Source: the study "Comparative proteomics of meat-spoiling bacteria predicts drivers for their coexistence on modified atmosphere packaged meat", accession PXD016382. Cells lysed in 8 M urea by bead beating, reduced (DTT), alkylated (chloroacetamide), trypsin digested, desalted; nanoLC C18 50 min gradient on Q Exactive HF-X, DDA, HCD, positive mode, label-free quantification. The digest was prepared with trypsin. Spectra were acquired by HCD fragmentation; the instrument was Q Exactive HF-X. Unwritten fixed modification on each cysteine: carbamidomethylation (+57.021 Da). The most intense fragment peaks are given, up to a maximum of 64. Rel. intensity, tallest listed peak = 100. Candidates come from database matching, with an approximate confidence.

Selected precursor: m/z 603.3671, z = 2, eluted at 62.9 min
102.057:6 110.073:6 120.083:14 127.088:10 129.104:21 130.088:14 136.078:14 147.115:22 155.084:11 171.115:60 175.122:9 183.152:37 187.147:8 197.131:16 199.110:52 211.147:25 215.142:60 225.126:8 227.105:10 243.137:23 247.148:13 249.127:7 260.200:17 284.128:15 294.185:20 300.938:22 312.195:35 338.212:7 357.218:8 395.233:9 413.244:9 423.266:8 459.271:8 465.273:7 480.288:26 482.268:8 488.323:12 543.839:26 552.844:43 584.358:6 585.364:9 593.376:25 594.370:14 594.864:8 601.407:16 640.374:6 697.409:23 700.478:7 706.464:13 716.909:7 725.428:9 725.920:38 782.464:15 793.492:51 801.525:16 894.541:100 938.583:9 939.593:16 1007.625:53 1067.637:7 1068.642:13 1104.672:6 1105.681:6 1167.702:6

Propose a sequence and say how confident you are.
TPLTSILGYLK [secure]

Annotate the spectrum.
894.541 [y8] | 171.115 [a2] | 215.142 [LT internal] | 1007.625 [y9] | 199.110 [b2] | 793.492 [y7] | 552.844 [y10++] | 183.152 [PL-CO internal] | 312.195 [b3] | 543.839 [y10-H2O++] | 480.288 [y4] | 593.376 [y5] | 211.147 [PL internal] | 147.115 [y1] | 129.104 [y1-H2O] | 294.185 [b3-H2O] | 260.200 [y2] | 197.131 [LT-H2O internal] | 136.078 [immonium Y] | 130.088 [y1-NH3] | 706.464 [y6] | 395.233 [b4-H2O] | 413.244 [b4] | 187.147 [LT-CO internal] | 423.266 [y3] | 482.268 [b5-H2O] | 1105.681 [y10 isotope] | 1104.672 [y10]

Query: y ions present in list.
y1, y2, y3, y4, y5, y6, y7, y8, y9 and y10.

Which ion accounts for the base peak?
The peak at m/z 894.541 is the ion y8, which here means the last 8 residues (TSILGYLK), charge 1+.

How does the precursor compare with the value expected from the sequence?
The deviation from the calculated m/z of 603.3606 is +10.7 ppm.